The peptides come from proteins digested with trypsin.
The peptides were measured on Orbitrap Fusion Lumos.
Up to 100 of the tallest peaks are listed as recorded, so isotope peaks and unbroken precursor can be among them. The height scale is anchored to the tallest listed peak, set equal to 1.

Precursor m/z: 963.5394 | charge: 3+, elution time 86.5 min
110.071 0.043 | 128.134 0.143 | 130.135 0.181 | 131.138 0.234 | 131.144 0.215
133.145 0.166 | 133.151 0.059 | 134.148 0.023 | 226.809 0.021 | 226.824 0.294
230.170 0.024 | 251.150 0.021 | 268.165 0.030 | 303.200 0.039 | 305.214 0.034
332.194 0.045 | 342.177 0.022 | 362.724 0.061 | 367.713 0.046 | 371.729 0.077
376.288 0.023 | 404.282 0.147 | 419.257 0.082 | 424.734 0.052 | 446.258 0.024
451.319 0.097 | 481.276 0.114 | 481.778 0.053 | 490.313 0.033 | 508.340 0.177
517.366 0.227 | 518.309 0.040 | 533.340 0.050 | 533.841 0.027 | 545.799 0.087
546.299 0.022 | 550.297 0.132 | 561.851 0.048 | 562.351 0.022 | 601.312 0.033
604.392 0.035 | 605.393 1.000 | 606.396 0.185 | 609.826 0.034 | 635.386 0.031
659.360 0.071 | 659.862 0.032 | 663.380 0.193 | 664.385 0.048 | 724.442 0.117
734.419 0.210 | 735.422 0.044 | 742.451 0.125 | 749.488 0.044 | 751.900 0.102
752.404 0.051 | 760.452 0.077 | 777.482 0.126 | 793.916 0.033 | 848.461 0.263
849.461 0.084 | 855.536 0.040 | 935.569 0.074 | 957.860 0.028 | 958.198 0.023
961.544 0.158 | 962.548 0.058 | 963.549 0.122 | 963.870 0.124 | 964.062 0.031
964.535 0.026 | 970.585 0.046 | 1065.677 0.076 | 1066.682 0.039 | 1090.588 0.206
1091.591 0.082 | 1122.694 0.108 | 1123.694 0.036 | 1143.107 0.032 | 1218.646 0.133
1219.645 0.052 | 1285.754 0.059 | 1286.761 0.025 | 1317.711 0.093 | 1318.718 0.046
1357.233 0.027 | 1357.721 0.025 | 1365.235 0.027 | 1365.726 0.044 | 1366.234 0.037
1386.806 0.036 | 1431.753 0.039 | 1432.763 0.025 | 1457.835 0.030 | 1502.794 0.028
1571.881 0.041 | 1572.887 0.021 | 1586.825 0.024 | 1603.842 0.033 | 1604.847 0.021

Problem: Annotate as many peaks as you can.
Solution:
* 451.32 = y1+ +K(tmtpro)
* 508.34 = y2+ +G
* 605.39 = y3+ +P
* 303.20 = y3++
* 742.45 = y4+ +H
* 371.73 = y4++
* 855.54 = y5+ +L
* 1065.68 = y7+ +PL
* 533.34 = y7++
* 1122.69 = y8+ +G
* 561.85 = y8++
* 1285.75 = y9+ +Y
* 1386.81 = y10+ +T
* 1457.84 = y11+ +A
* 1571.88 = y12+ +N
* 419.26 = b1+ +(tmtpro)-N
* 550.30 = b2+ +M
* 663.38 = b3+ +L
* 734.42 = b4+ +A
* 848.46 = b5+ +N
* 961.54 = b6+ +L
* 1090.59 = b7+ +E
* 1218.65 = b8+ +Q
* 1317.71 = b9+ +V
* 1431.75 = b10+ +N
* 1502.79 = b11+ +A
* 1603.84 = b12+ +T
* 724.44 = y4-H2O+
* 1586.83 = b12-NH3+
* 635.39 = a3+
* 957.86 = precursor-NH3+++
* 251.15 = int(LH)
* 268.17 = int(GPL)
* 342.18 = int(QVN)
* 110.07 = immonium H
* 305.21 = cleaved tag
* 128.13 = reporter
* 130.14 = reporter
* 131.14 = reporter
* 131.14 = reporter
* 133.15 = reporter
* 133.15 = reporter
* 134.15 = reporter
* 533.84 = y7++ M+1
* 562.35 = y8++ M+1
* 606.40 = y3+ M+1
* 664.39 = b3+ M+1
* 735.42 = b4+ M+1
* 849.46 = b5+ M+1
* 958.20 = precursor-NH3+++ M+1
* 962.55 = b6+ M+1
* 1066.68 = y7+ M+1
* 1091.59 = b7+ M+1
* 1123.69 = y8+ M+1
* 1219.65 = b8+ M+1
* 1286.76 = y9+ M+1
* 1318.72 = b9+ M+1
* 1432.76 = b10+ M+1
* 1572.89 = y12+ M+1
* 1604.85 = b12+ M+1

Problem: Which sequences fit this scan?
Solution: (tmtpro)-NMLANLEQVNATYGPLLHPGK(tmtpro) (99%)

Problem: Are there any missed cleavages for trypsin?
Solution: No, none.

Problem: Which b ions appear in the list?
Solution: b1, b2, b3, b4, b5, b6, b7, b8, b9, b10, b11 and b12.

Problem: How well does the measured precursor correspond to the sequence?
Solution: Compared with the calculated m/z (963.5365), the error amounts to +3.1 ppm.